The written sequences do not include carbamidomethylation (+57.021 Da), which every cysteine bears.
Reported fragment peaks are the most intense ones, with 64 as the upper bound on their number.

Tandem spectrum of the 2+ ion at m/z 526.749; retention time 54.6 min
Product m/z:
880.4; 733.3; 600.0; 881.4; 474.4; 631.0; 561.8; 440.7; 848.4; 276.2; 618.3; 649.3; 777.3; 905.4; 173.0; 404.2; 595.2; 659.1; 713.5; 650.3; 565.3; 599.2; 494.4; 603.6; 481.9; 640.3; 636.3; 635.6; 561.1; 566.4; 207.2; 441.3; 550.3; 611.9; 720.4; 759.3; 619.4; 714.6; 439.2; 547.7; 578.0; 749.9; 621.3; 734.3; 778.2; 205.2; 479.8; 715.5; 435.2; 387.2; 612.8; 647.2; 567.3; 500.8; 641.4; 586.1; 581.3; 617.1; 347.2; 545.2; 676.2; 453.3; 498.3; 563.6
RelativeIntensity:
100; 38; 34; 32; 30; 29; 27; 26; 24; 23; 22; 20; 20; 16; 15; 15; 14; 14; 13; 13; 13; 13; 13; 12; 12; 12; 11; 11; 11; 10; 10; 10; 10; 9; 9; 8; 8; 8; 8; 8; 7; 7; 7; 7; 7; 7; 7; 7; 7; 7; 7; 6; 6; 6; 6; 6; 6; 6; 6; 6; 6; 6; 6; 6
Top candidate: TAFDDVQKE (99%)
PTMs: none
Share of listed intensity explained: 44%
Backbone bonds with an ion: 7 of 8
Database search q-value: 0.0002
Protein: Cell fusion protein cfr1 (cfr1, Q92357)
Annotation: b2 = 173.0; y2 = 276.2; y3-NH3 = 387.2; y3 = 404.2; b4 = 435.2; y7++ = 440.7; b5 = 550.3; y5 = 618.3; y5 M+1 = 619.4; a6 = 621.3; b6 = 649.3; y6 = 733.3; y6 M+1 = 734.3; b7-H2O = 759.3; b7 = 777.3; b7 M+1 = 778.2; y7 = 880.4; y7 M+1 = 881.4; b8 = 905.4

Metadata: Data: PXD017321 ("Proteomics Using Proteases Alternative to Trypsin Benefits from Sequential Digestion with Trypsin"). Sample origin: Schizosaccharomyces pombe OY26. The sample: strain: oy26; material: whole cell lysate; extract: in-gel digest with GluC. Digestion: Glu-C. Note that the data were acquired on LTQ Orbitrap Elite with CID fragmentation. Fragment masses are of low resolution, good to about 0.5 m/z.